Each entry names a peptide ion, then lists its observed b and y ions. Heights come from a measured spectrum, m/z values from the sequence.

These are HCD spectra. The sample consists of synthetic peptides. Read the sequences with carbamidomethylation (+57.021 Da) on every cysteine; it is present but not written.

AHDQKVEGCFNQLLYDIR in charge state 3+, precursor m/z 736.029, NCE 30
175.12=129 y1
209.10=438 b2
288.20=999 y2
324.13=102 b3
403.23=107 y3
404.70=17 b7^2
452.19=89 b4
513.23=52 b9^2
566.29=399 y4
580.28=58 b5
586.76=68 b10^2
643.78=143 b11^2
679.38=764 y5
707.81=284 b12^2
764.35=148 b13^2
764.37=148 y12^2
792.46=501 y6
808.39=84 b7
820.90=53 b14^2
865.42=36 b8
877.95=16 y14^2
920.52=259 y7
941.98=45 y15^2
959.94=63 b16^2
999.49=163 y16^2
1025.45=59 b9
1034.56=186 y8
1172.52=48 b10
1181.63=82 y9
1286.56=47 b11
1398.68=55 y11
1527.70=20 b13
1527.73=20 y12

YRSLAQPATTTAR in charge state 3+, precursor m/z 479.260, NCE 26
175.12=33 y1
224.63=7 y4^2
246.16=20 y2
260.65=13 b4^2
275.15=14 y5^2
296.17=99 b5^2
320.17=19 b2
347.20=89 y3
359.20=557 y7^2
360.20=220 b6^2
407.20=22 b3
408.72=120 b7^2
444.24=40 b8^2
448.25=228 y4
494.76=15 b9^2
520.29=227 b4
549.30=809 y5
591.32=645 b5
595.81=3 b11^2
620.34=248 y6
631.33=42 b12^2
717.39=999 y7
719.38=976 b6
845.45=4 y8
887.47=31 b8

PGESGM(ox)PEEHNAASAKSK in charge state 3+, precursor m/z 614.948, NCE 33
147.11=115 y1
155.08=698 b2
234.14=664 y2
284.12=562 b3
362.24=117 y3
371.16=214 b4
428.18=53 b5
433.28=67 y4
457.25=239 y9^2
520.31=222 y5
521.77=153 y10^2
534.21=191 b10^2
575.21=311 b6
591.23=324 b11^2
626.75=58 b12^2
634.82=949 y12^2
662.27=113 b13^2
662.38=402 y7
708.33=141 y13^2
736.84=179 y14^2
776.43=523 y8
780.36=523 y15^2
801.31=38 b8
844.88=168 y16^2
873.39=999 y17^2
913.48=195 y9
930.35=149 b9
1042.53=67 y10
1268.62=438 y12

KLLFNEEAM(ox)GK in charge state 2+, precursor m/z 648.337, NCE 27
147.11=192 y1
204.13=259 y2
242.19=248 b2
276.13=999 y5^2
351.17=72 y3
355.27=263 b3
422.21=192 y4
502.34=153 b4
551.25=170 y5
680.29=136 y6
745.42=49 b6
794.33=389 y7
874.47=116 b7
941.40=715 y8
945.50=176 b8
1054.49=926 y9
1092.54=125 b9
1149.56=127 b10
1167.57=406 y10

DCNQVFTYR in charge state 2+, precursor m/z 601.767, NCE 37
175.12=306 y1
276.06=394 b2
293.65=3 y4^2
338.18=183 y2
390.11=107 b3
439.23=352 y3
518.17=86 b4
586.30=999 y4
617.23=18 b5
685.37=525 y5
813.43=230 y6
927.47=399 y7

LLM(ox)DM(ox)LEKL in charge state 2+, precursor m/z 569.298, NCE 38
132.10=648 y1
227.18=522 b2
260.20=999 y2
325.18=707 y5^2
389.24=210 y3
489.24=237 b4
502.32=303 y4
764.39=277 y6
911.42=350 y7

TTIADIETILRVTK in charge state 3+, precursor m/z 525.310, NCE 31
147.11=257 y1
203.10=356 b2
248.16=81 y2
480.30=48 y8^2
503.33=100 y4
536.84=116 y9^2
594.35=289 y10^2
616.41=145 y5
629.87=979 y11^2
686.41=999 y12^2
729.50=85 y6
736.94=200 y13^2
744.38=65 b7
830.55=266 y7
959.59=231 y8
1187.70=75 y10
1258.74=78 y11